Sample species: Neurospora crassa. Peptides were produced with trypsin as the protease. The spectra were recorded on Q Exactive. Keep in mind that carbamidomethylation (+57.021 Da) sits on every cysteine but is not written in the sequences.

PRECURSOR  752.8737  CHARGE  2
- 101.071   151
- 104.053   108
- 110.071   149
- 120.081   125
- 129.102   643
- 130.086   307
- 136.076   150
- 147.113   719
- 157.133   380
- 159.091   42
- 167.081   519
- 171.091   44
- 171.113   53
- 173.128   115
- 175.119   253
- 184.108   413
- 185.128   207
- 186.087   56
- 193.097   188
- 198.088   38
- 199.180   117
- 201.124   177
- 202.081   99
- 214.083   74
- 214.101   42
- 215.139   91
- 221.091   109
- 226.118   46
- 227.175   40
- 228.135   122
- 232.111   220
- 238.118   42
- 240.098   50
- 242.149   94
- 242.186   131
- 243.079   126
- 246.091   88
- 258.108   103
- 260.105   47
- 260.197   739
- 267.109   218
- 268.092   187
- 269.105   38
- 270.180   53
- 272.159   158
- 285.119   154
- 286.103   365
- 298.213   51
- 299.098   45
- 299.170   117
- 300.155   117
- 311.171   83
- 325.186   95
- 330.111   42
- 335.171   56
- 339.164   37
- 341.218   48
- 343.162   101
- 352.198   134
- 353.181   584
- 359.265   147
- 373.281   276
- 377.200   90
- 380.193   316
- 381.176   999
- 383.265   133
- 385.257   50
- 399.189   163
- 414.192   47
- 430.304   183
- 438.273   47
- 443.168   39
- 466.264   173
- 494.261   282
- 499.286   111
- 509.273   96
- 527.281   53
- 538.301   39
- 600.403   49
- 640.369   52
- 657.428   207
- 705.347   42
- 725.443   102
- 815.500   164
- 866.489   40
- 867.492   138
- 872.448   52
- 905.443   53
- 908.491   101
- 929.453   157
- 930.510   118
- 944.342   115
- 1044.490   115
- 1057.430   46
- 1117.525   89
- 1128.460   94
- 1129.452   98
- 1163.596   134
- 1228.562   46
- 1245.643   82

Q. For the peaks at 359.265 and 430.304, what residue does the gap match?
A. The match is alanine (A): gap 71.039, residue mass 71.037.

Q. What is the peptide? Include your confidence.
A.
* QMSNNDGTGGLAVIK (secure)

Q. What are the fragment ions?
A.
101.071: a1
104.053: immonium M
129.102: y1-H2O
130.086: y1-NH3
147.113: y1
228.135: int(GGL)
232.111: a2
242.149: int(GLA)
242.186: y2-H2O
243.079: b2-NH3
260.105: b2
260.197: y2
299.170: int(GGLA)
330.111: b3-NH3
341.218: int(GLAV)
359.265: y3
430.304: y4
443.168: b4-H2O
600.403: y6
657.428: y7
815.500: y9
944.342: b10-H2O
1057.430: b11-H2O
1128.460: b12-H2O
1129.452: b12-NH3
1245.643: y13

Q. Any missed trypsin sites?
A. None were missed.

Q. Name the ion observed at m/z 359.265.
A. The peak at m/z 359.265 belongs to y3, i.e. the last 3 residues (VIK), charge 1+.

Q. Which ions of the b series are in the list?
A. b2.